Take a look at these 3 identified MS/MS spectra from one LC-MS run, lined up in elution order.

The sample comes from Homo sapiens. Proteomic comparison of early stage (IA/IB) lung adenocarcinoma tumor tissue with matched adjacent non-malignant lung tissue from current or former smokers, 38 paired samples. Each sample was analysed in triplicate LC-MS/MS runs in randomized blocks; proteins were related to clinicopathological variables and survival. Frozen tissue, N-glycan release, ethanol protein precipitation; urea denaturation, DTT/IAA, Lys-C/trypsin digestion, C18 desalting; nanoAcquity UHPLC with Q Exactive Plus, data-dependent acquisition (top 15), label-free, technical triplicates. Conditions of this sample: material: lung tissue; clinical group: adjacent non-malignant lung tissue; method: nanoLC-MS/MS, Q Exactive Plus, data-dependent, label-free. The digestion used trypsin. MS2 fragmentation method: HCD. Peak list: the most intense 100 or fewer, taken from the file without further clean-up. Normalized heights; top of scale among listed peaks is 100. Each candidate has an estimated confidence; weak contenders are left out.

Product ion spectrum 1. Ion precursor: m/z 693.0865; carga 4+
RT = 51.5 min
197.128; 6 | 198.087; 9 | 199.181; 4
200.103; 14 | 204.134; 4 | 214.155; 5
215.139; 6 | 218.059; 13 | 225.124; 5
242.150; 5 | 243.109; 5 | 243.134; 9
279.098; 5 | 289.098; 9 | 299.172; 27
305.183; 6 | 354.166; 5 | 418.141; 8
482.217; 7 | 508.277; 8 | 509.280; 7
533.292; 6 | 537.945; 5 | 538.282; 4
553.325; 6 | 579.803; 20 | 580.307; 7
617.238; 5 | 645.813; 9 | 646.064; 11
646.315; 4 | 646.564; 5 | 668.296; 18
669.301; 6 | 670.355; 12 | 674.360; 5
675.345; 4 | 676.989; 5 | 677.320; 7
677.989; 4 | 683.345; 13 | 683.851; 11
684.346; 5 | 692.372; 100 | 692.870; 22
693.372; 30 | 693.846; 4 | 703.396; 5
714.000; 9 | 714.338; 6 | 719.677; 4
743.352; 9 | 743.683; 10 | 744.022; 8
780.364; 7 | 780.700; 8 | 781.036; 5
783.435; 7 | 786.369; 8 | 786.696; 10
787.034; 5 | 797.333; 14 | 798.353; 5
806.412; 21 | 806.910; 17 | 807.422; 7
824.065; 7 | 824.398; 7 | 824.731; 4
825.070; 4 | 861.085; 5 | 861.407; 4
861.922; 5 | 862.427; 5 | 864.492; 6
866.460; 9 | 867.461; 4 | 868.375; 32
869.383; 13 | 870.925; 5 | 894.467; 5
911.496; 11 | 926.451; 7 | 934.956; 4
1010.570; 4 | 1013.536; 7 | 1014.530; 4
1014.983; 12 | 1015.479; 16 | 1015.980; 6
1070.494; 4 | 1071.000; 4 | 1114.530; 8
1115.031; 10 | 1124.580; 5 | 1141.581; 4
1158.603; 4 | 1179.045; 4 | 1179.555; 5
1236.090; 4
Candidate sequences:
1) VAQLEAQC(cam)QEPC(cam)KDTVQIHDITGK selected as M+1	very likely, 85%
2) none of these	long shot, 15%
Modifications: carbamidomethylation on C8 and carbamidomethylation on C12
Peak annotations: 299.172 b3; 806.412 y14++; 806.910 y14++ isotope; 1015.479 y17++ isotope; 670.355 y6; 1014.983 y17++; 911.496 y8; 786.696 y20+++ isotope; 743.683 y19+++ isotope; 1115.031 y19++ isotope; 743.352 y19+++; 1114.530 y19++; 786.369 y20+++; 744.022 y19+++ 2nd isotope; 418.141 int. C(cam)QE; 824.398 y21+++ isotope; 824.065 y21+++; 677.320 y17+++ isotope; 926.451 y16-NH3++; 783.435 y7; 305.183 y3; 533.292 y5; 1015.980 y17++ 2nd isotope; 787.034 y20+++ 2nd isotope; 676.989 y17+++; 862.427 y15-H2O++ isotope; 1179.555 y20++ isotope; 537.945 y14+++; 861.922 y15-H2O++; 870.925 y15++; 894.467 y8-NH3; 538.282 y14+++ isotope; 719.677 y18+++; 824.731 y21+++ 2nd isotope; 1010.570 y9; 1071.000 y18-NH3++ isotope; 934.956 y16++; 1070.494 y18-NH3++; 825.070 y21+++ 3rd isotope; 1179.045 y20++; 204.134 y2

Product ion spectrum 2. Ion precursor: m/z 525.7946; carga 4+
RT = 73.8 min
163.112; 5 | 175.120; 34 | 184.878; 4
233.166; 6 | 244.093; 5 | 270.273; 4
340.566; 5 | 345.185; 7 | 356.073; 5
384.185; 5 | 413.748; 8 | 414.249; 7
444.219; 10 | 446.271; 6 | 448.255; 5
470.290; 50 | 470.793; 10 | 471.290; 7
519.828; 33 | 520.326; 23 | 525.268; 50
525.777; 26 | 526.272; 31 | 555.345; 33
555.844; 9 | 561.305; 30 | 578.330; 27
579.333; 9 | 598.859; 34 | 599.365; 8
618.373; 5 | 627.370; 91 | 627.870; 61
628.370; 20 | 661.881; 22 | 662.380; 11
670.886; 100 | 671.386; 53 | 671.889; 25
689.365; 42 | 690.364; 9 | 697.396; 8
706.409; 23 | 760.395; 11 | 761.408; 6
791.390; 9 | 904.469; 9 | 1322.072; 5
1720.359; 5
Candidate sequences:
1) KGFLDQASGSAVLLLRPGDR	near certain, 99%
Modifications: none
Peak annotations: 670.886 y13++; 627.370 y12++; 627.870 y12++ isotope; 671.386 y13++ isotope; 470.290 y8++; 689.365 b6; 175.120 y1; 598.859 y11++; 555.345 y10++; 519.828 y9++; 561.305 b5; 671.889 y13++ 2nd isotope; 520.326 y9++ isotope; 706.409 y14++; 661.881 y13-H2O++; 628.370 y12++ 2nd isotope; 760.395 b7; 662.380 y13-H2O++ isotope; 470.793 y8++ isotope; 444.219 y4; 904.469 b9; 690.364 b6 isotope; 555.844 y10++ isotope; 599.365 y11++ isotope; 413.748 y7++; 697.396 y14-H2O++; 345.185 b6++; 414.249 y7++ isotope; 471.290 y8++ 2nd isotope; 446.271 b4; 618.373 y12-H2O++; 244.093 int. DQ

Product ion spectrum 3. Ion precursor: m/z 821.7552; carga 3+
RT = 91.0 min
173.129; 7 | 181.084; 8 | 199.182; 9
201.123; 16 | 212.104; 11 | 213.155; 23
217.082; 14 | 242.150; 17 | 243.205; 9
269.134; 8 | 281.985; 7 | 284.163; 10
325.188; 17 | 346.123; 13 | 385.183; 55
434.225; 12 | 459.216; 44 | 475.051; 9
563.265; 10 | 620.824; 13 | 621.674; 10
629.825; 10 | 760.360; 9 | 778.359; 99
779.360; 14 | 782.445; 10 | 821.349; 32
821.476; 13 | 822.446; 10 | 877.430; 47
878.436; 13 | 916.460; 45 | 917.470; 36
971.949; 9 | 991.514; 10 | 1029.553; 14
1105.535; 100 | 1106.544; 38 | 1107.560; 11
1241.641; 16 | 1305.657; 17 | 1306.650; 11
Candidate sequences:
1) SEEIKDTILQTVDLVSQETGEK selected as M+1	very likely, 90%
Modifications: none
Peak annotations: 1105.535 y10; 778.359 y7; 877.430 y8; 916.460 b8; 459.216 b4; 1106.544 y10 isotope; 917.470 b8 isotope; 1305.657 y12; 242.150 int. LQ; 1241.641 b11-NH3; 201.123 int. TV; 217.082 b2; 779.360 y7 isotope; 1029.553 b9; 620.824 b11-H2O++; 346.123 b3; 878.436 y8 isotope; 434.225 y4; 1306.650 y12 isotope; 629.825 b11++; 563.265 y5; 760.360 y7-H2O; 173.129 int. TV-CO